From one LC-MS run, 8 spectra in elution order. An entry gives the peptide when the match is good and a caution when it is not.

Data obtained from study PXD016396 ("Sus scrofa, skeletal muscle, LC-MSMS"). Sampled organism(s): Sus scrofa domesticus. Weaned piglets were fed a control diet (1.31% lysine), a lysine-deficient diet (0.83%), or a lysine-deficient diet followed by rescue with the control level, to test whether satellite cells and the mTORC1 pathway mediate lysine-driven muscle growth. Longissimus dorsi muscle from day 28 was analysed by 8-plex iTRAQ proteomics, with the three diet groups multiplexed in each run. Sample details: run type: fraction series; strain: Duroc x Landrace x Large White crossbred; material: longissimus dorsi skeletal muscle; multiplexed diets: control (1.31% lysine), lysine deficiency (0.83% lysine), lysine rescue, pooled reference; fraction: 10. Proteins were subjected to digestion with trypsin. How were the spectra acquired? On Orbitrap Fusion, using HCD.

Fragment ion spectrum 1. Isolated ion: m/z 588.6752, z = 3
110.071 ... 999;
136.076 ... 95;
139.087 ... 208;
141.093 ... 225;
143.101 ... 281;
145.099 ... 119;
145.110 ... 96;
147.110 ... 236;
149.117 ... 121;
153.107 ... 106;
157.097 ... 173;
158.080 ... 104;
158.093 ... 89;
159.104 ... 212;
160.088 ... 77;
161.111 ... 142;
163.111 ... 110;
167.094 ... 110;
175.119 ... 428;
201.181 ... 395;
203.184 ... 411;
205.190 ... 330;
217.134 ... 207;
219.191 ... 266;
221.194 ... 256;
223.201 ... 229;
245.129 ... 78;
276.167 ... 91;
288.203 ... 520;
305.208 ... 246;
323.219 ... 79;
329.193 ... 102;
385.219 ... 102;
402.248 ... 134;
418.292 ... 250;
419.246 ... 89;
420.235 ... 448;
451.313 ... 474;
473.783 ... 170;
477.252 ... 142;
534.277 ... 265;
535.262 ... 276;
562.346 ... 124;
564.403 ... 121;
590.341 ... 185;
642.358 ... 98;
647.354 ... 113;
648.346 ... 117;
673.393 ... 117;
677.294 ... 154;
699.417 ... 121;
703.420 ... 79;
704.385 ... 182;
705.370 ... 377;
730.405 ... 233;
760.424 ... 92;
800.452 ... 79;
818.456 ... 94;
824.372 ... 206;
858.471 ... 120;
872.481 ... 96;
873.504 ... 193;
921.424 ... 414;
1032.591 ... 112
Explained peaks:
175.119  y1 +R
288.203  y2 +L
385.219  y3 +D[Dehydrated]
473.783  y5++ +K[iTRAQ8plex]E
420.235  b1 +[iTRAQ8plex]-D
477.252  b2 +G
590.341  b3 +I
703.420  b4 +I
818.456  b5 +D
158.093  y1-NH3
800.452  b5-H2O
730.405  b8-NH3++
562.346  a3
Possible sequences:
1. [iTRAQ8plex]-DGIIDK[iTRAQ8plex]ED[Dehydrated]LR (confidence 80%)
2. [iTRAQ8plex]-DGIIDK[iTRAQ8plex]E[Dehydrated]DLR (confidence 10%)

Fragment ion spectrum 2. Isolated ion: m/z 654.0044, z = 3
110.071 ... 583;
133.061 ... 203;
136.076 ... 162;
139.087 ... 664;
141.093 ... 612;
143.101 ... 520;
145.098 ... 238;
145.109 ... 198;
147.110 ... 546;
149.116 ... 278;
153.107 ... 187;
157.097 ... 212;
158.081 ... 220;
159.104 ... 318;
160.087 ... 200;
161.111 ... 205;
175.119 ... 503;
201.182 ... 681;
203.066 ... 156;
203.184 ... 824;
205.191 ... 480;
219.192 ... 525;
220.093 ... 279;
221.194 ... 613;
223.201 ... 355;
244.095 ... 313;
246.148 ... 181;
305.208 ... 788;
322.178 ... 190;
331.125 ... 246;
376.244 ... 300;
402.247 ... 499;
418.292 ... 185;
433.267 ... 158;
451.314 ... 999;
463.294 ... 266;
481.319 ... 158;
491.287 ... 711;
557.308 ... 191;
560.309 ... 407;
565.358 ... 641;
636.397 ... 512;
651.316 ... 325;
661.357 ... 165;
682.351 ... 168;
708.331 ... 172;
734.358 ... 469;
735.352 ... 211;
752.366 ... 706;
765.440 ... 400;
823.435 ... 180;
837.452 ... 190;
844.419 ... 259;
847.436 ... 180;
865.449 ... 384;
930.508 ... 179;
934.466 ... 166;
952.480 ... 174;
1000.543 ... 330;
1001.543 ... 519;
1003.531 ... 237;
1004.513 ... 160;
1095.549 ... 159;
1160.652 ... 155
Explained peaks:
451.314  y1 +K[iTRAQ8plex]
565.358  y2 +N
636.397  y3 +A
765.440  y4 +E
1095.549  y7 +SN[Deamidated]Q
735.352  y10++ +C[Carbamidomethyl]TI
491.287  b1 +[iTRAQ8plex]-W
651.316  b2 +C[Carbamidomethyl]
752.366  b3 +T
865.449  b4 +I
952.480  b5 +S
734.358  b3-H2O
847.436  b4-H2O
934.466  b5-H2O
463.294  a1
837.452  a4
331.125  int(SN[Deamidated]Q)
Possible sequences:
1. [iTRAQ8plex]-WC[Carbamidomethyl]TISN[Deamidated]QEANK[iTRAQ8plex] (confidence 65%)
2. [iTRAQ8plex]-WC[Carbamidomethyl]TISNQ[Deamidated]EANK[iTRAQ8plex] (confidence 25%)
3. [iTRAQ8plex]-WC[Carbamidomethyl]TISNQEANK[iTRAQ8plex] picked at isotope +1 (confidence 10%)

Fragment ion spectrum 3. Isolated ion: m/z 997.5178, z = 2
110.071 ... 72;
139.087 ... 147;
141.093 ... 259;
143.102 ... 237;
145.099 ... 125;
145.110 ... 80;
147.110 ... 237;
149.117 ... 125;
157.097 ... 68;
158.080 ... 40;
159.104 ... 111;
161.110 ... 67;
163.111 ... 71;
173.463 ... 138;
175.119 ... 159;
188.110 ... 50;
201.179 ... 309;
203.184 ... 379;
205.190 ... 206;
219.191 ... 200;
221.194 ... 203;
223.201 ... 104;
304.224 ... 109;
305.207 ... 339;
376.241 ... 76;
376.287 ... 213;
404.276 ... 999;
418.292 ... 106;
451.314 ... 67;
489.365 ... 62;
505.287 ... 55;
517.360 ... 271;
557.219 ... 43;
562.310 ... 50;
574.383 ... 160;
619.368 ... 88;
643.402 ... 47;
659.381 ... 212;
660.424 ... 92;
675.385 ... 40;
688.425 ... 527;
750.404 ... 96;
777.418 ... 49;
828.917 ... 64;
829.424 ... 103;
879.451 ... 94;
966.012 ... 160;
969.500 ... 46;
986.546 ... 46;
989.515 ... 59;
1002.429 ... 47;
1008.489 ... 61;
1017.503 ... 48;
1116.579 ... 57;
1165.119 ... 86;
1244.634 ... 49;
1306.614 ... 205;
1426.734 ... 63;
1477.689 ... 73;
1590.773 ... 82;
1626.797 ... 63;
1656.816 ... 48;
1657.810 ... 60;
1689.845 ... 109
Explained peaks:
451.314  y1 +K[iTRAQ8plex]
619.368  y3 +N[Ammonia-loss]A
750.404  y4 +M
879.451  y5 +E
1008.489  y6 +E
1306.614  y9 +PSN
1477.689  y11 +GN
1590.773  y12 +L
404.276  b1 +[iTRAQ8plex]-V
517.360  b2 +L
574.383  b3 +G
688.425  b4 +N
986.546  b7 +PSN
1244.634  b9 +EE
376.287  a1
489.365  a2
557.219  int(PSNEE)
Possible sequences:
1. [iTRAQ8plex]-VLGNPSNEEMN[Ammonia-loss]AK[iTRAQ8plex] (confidence 70%)
2. none of these (confidence 30%)

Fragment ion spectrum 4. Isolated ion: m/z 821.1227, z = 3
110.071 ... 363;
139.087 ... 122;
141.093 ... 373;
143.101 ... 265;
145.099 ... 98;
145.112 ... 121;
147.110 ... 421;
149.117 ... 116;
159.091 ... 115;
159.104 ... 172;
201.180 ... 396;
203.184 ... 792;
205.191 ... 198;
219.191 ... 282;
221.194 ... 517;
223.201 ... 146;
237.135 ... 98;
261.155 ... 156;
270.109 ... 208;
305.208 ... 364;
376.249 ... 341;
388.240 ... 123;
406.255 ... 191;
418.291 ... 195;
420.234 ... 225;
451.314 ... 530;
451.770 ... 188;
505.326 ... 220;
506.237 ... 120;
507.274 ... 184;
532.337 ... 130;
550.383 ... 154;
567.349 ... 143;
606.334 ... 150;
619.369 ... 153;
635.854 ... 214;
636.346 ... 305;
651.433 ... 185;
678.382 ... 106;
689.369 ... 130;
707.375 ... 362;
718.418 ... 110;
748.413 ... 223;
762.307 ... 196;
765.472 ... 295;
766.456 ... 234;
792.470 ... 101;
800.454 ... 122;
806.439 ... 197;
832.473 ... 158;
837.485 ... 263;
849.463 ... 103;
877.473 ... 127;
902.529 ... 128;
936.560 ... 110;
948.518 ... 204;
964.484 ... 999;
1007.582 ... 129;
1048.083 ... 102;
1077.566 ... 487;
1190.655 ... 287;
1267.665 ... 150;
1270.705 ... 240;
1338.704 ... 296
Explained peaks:
451.314  y1 +K[iTRAQ8plex]
550.383  y2 +V
651.433  y3 +T
765.472  y4 +N
902.529  y5 +H
451.770  y5++
1270.705  y9
635.854  y9++
806.439  y12++ +DII
406.255  b1 +[iTRAQ8plex]-T
505.326  b2 +V
619.369  b3 +N
748.413  b4 +E
849.463  b5 +T
964.484  b6 +D
1077.566  b7 +I
1190.655  b8 +I
270.109  int(PGD)
110.071  imm(H)
Possible sequences:
1. [iTRAQ8plex]-TVNETDIIPGDVHNTVK[iTRAQ8plex] picked at isotope +1 (confidence 99%)
Modified residues: an iTRAQ 8-plex tag on the N-terminus and an iTRAQ 8-plex tag on K17

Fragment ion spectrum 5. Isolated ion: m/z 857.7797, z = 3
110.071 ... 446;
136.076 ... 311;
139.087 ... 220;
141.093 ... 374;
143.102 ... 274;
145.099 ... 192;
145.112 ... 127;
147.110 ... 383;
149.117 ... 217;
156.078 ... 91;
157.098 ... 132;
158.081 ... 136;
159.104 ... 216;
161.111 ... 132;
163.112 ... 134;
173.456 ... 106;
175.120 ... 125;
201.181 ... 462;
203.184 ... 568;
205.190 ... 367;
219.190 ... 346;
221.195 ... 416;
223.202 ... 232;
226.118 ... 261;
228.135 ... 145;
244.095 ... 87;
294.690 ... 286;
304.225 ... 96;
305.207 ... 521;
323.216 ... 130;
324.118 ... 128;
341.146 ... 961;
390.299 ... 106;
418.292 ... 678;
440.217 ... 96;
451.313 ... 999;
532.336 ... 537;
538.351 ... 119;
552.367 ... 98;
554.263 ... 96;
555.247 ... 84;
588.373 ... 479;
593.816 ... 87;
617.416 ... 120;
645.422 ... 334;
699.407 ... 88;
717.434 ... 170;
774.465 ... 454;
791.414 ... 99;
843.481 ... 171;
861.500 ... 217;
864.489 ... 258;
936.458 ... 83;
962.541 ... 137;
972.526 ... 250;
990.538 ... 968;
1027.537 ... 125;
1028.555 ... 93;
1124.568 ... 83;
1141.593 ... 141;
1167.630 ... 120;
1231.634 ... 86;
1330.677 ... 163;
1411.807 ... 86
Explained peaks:
451.313  y1 +K[iTRAQ8plex]
588.373  y2 +H
294.690  y2++
717.434  y3 +E
864.489  y4 +F
1027.537  y5 +Y
1141.593  y6 +N
418.292  b1 +[iTRAQ8plex]-I
532.336  b2 +N
645.422  b3 +L
774.465  b4 +E
861.500  b5 +S
990.538  b6 +E
1330.677  b9 +PQD
699.407  y3-H2O
1124.568  y6-NH3
843.481  b5-H2O
972.526  b6-H2O
390.299  a1
617.416  a3
962.541  a6
226.118  int(PQ)
228.135  int(NL)
341.146  int(PQD)
110.071  imm(H)
136.076  imm(Y)
Possible sequences:
1. [iTRAQ8plex]-INLESEPQDVNYFEHK[iTRAQ8plex] picked at isotope +1 (confidence 99%)
Modified residues: an iTRAQ 8-plex tag on the N-terminus and an iTRAQ 8-plex tag on K16

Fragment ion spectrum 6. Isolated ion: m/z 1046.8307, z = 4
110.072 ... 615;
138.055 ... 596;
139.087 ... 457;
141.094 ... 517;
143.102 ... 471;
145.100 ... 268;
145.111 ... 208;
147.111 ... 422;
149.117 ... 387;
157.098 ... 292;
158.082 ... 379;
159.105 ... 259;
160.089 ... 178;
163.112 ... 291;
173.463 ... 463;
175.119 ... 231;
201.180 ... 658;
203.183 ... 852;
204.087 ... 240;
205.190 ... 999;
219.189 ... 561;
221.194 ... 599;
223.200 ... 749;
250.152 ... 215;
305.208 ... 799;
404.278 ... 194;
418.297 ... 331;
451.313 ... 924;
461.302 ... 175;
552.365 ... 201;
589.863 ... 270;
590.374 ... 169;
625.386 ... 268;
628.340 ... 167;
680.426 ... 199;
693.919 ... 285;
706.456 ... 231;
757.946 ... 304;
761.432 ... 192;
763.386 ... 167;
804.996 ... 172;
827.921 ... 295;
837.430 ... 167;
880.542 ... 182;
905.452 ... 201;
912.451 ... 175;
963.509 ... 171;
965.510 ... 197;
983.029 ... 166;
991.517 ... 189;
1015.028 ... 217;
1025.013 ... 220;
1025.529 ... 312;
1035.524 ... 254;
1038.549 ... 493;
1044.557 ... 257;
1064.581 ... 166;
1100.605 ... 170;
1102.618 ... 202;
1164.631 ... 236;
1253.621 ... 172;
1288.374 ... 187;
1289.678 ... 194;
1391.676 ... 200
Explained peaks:
451.313  y1 +K[iTRAQ8plex]
552.365  y2 +T
880.542  y5 +NTL
706.456  y7++ +K[iTRAQ8plex]V
589.863  b5++
625.386  b6++ +A
693.919  b7++ +H
757.946  b8++ +Q
1100.605  b14++
1164.631  b15++ +Q
110.072  imm(H)
Possible sequences:
1. [iTRAQ8plex]-K[iTRAQ8plex]ALQEAHQQTLDDLQAEEDK[iTRAQ8plex]VNTLTK[iTRAQ8plex] picked at isotope +1 (confidence 75%)
2. none of these (confidence 25%)

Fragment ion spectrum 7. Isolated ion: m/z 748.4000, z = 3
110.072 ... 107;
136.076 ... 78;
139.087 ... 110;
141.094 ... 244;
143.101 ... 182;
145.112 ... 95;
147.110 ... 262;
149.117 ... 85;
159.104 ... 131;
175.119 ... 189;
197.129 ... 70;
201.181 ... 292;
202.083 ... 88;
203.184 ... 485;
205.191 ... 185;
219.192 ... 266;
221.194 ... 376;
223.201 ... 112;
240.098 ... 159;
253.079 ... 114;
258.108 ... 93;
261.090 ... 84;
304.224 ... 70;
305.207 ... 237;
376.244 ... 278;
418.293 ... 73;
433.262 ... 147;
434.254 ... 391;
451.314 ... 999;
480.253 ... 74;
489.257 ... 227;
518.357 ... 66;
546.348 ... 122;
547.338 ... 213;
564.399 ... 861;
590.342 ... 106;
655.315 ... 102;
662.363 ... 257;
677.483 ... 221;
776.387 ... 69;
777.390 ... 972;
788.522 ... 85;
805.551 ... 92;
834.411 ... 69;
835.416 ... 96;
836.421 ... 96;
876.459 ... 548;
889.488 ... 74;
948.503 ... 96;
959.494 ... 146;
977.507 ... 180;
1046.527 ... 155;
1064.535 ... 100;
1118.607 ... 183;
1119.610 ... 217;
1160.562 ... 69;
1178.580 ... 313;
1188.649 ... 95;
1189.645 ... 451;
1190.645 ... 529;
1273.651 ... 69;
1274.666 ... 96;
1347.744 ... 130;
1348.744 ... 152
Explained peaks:
451.314  y1 +K[iTRAQ8plex]
564.399  y2 +I
677.483  y3 +I
590.342  y7++
434.254  b1 +[iTRAQ8plex]-E
547.338  b2 +L
662.363  b3 +D
777.390  b4 +D
876.459  b5 +V
977.507  b6 +T
1064.535  b7 +S
1178.580  b8 +N
788.522  y4-NH3
959.494  b6-H2O
1046.527  b7-H2O
1160.562  b8-H2O
202.083  int(SN)
240.098  int(EQ-H2O)
258.108  int(EQ)
261.090  int(ME)
Possible sequences:
1. [iTRAQ8plex]-ELDDVTSNMEQIIK[iTRAQ8plex] (confidence 99%)
Modified residues: an iTRAQ 8-plex tag on the N-terminus and an iTRAQ 8-plex tag on K14 | Cleavage: one end was not made by the enzyme

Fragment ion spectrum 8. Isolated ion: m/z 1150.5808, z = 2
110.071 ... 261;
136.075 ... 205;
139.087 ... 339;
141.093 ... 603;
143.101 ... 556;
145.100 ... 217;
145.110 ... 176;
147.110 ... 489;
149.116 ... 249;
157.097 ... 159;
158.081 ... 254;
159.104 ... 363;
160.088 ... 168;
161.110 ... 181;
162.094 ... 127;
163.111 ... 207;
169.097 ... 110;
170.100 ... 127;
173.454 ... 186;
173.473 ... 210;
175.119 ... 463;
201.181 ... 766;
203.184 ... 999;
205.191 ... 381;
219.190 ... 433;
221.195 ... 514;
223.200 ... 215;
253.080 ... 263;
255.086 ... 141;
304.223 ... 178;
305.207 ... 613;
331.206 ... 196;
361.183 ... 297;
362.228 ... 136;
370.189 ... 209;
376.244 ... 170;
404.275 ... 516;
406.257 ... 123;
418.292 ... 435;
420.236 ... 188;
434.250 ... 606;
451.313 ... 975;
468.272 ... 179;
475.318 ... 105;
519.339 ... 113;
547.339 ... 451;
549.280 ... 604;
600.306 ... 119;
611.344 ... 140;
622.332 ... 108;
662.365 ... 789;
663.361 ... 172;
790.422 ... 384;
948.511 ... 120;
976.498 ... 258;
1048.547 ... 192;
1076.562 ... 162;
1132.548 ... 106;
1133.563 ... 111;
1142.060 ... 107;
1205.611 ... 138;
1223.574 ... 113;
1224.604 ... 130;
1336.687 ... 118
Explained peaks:
451.313  y1 +K[iTRAQ8plex]
611.344  y2 +C[Carbamidomethyl]
1224.604  y7
434.250  b1 +[iTRAQ8plex]-E
547.339  b2 +L
662.365  b3 +D
790.422  b4 +Q
976.498  b5 +W
406.257  a1
519.339  a2
Possible sequences:
1. [iTRAQ8plex]-ELDQWVEQLNEC[Carbamidomethyl]K[iTRAQ8plex] picked at isotope +1 (confidence 60%)
2. [iTRAQ8plex]-ELDQWVEQLN[Deamidated]EC[Carbamidomethyl]K[iTRAQ8plex] (confidence 20%)
3. [iTRAQ8plex]-ELDQWVEQ[Deamidated]LNEC[Carbamidomethyl]K[iTRAQ8plex] (confidence 10%)